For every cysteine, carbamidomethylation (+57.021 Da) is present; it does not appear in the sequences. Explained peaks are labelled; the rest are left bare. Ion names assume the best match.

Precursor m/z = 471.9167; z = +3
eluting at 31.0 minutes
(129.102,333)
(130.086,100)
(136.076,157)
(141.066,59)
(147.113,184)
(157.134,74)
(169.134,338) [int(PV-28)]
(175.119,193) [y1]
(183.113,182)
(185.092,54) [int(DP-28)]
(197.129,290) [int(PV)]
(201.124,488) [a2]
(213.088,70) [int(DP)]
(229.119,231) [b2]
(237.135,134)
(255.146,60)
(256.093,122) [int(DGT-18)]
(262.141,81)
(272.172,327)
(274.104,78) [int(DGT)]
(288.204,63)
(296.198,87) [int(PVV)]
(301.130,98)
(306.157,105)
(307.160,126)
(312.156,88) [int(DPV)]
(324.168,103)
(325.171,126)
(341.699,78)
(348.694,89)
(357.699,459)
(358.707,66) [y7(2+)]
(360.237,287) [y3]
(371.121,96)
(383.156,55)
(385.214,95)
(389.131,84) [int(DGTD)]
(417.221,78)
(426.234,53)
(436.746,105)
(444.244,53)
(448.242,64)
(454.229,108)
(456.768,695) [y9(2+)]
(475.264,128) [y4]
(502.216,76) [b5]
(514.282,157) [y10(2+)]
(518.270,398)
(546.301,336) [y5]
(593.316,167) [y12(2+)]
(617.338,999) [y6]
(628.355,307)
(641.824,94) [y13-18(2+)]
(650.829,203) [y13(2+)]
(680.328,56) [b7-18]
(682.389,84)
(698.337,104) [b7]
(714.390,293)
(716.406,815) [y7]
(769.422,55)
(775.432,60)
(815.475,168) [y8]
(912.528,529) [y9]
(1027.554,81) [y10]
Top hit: LDGTDPVVAADGKR
Match confidence: very strong, 99%
Theoretical neutral mass: 1412.7260 Da
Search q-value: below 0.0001
Residues whose order the peaks leave open: G3-T4, G12-K13

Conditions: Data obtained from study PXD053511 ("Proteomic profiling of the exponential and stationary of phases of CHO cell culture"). Sample from Cricetulus griseus. Conditions of this sample: strain: CHO-K1GS (non-antibody producing); material: cell pellet; medium: CD FortiCHO with 4 mM L-glutamine; treatment: cycloheximide before harvest; dose: 100 µg/ml for 5 min; time: 96 h (exponential phase). Peptides were produced with trypsin as the protease. How were the spectra acquired? On Orbitrap Eclipse, using HCD.